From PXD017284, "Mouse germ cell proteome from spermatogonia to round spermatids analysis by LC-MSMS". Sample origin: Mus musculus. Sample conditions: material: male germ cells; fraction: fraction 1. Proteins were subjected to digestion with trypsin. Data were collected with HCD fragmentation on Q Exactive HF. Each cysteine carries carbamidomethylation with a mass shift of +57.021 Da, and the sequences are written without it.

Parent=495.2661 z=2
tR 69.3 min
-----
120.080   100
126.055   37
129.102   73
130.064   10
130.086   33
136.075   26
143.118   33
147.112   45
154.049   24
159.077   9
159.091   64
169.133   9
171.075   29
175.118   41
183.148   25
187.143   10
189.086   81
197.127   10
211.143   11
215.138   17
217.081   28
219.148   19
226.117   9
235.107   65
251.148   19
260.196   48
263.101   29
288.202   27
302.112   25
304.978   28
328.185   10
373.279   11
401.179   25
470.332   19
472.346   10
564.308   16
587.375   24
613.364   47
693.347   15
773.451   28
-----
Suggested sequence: SEWDVLLK
Confidence in the match: 0.99
PTMs: none | Molecular formula: C46H72N10O14 | Precursor error: -5.4 ppm | Bonds covered: 6 of 7 | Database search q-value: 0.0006
Fragment ions:
y1: 147.112
y2: 260.196
y3: 373.279
y4: 472.346
y5: 587.375
y6: 773.451
b2: 217.081
y1-H2O: 129.102
y1-NH3: 130.086
a2: 189.086
int(DVL): 328.185
int(WDV): 401.179
imm. W: 159.091